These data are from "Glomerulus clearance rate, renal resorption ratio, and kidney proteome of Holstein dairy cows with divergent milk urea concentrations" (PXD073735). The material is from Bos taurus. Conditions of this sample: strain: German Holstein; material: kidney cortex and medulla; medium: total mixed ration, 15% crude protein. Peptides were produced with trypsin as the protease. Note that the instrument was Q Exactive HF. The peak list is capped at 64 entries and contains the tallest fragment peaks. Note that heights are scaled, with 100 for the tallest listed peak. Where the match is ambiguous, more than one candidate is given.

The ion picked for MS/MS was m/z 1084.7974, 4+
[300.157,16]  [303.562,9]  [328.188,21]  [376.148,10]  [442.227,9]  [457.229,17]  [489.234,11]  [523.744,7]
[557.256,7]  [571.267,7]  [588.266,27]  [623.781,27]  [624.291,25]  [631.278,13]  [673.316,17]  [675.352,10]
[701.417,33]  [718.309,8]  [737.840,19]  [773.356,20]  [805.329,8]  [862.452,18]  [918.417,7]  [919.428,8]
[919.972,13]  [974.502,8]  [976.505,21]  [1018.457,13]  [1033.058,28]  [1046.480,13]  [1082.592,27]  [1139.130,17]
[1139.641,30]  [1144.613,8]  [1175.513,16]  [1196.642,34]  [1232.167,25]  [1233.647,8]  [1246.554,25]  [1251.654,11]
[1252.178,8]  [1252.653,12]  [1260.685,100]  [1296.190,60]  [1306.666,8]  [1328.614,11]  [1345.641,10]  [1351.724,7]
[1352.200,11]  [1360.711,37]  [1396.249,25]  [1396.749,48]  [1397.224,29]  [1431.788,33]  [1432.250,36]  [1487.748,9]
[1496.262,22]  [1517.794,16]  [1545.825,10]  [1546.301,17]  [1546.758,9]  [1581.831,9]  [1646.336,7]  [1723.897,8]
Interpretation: VEVEC[Propionamide]SSLQEAVEAAEAGADLVLLDNFRPEELHPTAATLK (prob. 99%)
Modified residues: propionamide on C5; Formula: C188H303N49O66S; Calculated monoisotopic mass: 4335.1580 Da; Intensity explained: 65%; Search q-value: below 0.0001; Stretches of unproven order: V1-V3, E13-A14, N26-H33, P34-K40
Assigned peaks: 701.417 y7; 1723.897 y15; 862.452 y15^2+; 919.972 y16^2+ +D; 976.505 y17^2+ +L; 1033.058 y18^2+ +L; 1082.592 y19^2+ +V; 1139.130 y20^2+ +L; 1196.642 y21^2+ +D; 1232.167 y22^2+ +A; 1260.685 y23^2+ +G; 1296.190 y24^2+ +A; 1360.711 y25^2+ +E; 1396.249 y26^2+ +A; 1496.262 y28^2+ +EA; 1545.825 y29^2+ +V; 328.188 b3 +VEV; 457.229 b4 +E; 631.278 b5 +C[Propionamide]; 718.309 b6 +S; 805.329 b7 +S; 918.417 b8 +L; 1046.480 b9 +Q; 1175.513 b10 +E; 1246.554 b11 +A; 1345.641 b12 +V; 1251.654 y23-18^2+; 1252.178 y23-17^2+; 1351.724 y25-18^2+; 1352.200 y25-17^2+; 1487.748 y28-17^2+; 1328.614 b12-17; 300.157 int EAV; 442.227 int LQEA; 1139.641 y20^2+ isotope; 1396.749 y26^2+ isotope